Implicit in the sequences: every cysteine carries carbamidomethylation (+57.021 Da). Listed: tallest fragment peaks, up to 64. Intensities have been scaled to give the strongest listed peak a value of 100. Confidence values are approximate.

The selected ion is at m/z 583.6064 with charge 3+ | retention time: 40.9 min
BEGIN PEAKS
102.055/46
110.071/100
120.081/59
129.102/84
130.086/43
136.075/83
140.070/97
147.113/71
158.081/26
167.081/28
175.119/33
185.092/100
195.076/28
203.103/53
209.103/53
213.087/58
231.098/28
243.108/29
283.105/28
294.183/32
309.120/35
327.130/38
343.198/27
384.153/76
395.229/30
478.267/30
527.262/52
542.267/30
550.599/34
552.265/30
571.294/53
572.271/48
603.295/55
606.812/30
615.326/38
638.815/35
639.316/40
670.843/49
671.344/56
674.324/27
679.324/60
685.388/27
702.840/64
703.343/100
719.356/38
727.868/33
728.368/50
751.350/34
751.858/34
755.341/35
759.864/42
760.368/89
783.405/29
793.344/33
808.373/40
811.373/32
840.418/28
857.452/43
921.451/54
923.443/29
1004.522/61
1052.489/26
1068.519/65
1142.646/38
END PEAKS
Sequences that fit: {"ETNGAAHFLEHM[+15.9949]TFK": "firm, 99%"}
Mods: oxidation on M12; Formula: C77H113N21O24S; Precursor mass error: -0.8 ppm; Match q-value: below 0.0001; Observed mass: 1747.797 Da
Peak annotations:
ion	m/z
y12²⁺+i	703.34
imm H	110.07
y1-H2O	129.10
b4-H2O	384.15
y1	147.11
y8	1068.52
y12²⁺	702.84
y8-CH4SO	1004.52
y5	679.32
imm F	120.08
b2-H2O	213.09
y12-CH4SO²⁺+i	671.34
y9²⁺	603.30
y7	921.45
internal AH	209.10
a2	203.10
y9-CH4SO²⁺	571.29
internal HFLE	527.26
y13-CH4SO²⁺+i	728.37
y12-CH4SO²⁺	670.84
a1	102.06
y1-NH3	130.09
y7-CH4SO	857.45
y13²⁺	759.86
y6	808.37
y10²⁺+i	639.32
y5-CH4SO	615.33
b3-H2O	327.13
y10²⁺	638.82
y13-NH3²⁺+i	751.86
y13-NH3²⁺	751.35
y13-CH4SO²⁺	727.87
b14-NH3²⁺	793.34
y2	294.18
y4-CH4SO	478.27
y4	542.27
y10-CH4SO²⁺	606.81
y3	395.23
internal NGA	243.11
b9-H2O	923.44
b2	231.10
y11²⁺	674.32
b10-H2O	1052.49

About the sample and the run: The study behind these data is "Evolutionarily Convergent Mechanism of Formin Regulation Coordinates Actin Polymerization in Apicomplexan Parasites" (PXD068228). The sample material stems from Toxoplasma gondii ME49. The study asks how formin 1 (FRM1) in Toxoplasma gondii is positioned at the parasite apex and regulated during the switch from intracellular replication to motility. Proteins bound to beads, likely co-purifying with FRM1, were identified by mass spectrometry; this revealed a complex with a protein methyltransferase. Sample details: strain: ME49; extract: in-gel tryptic digest. The sample was digested using trypsin. Analysis was carried out on Orbitrap Eclipse.